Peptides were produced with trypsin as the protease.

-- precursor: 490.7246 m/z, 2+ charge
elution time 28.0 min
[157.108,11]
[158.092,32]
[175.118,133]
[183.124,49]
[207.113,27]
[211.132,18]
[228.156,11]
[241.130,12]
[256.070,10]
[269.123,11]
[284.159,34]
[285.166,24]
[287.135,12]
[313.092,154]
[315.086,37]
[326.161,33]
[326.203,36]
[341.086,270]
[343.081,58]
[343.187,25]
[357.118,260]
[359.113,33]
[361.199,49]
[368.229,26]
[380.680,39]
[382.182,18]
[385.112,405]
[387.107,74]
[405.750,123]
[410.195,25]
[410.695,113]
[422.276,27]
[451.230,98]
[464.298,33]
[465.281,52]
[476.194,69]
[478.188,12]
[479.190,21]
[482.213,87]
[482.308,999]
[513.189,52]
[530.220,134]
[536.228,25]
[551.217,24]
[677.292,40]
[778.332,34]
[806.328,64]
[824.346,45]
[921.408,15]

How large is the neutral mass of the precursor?
By the relation M = (m/z − 1.00728) × 2, M is 979.435 Da.

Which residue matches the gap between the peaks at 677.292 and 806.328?
The match is glutamate (E): gap 129.036, residue mass 129.043.

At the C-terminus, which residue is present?
R = arginine.

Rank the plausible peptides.
REEDFER
Match probability: 95%
Also possible: -

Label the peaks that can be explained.
157.108	y1-18
158.092	y1-17
175.118	y1
269.123	b2-17
287.135	y2-17
451.230	y3
482.213	p-17(2+)
513.189	b4-17
530.220	b4
677.292	b5
778.332	a6
806.328	b6
824.346	y6

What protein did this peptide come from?
DEAD-box ATP-dependent RNA helicase 13 (RH13, Q93Y39), residues 23 to 29; it is shared, with other genes numbering 2.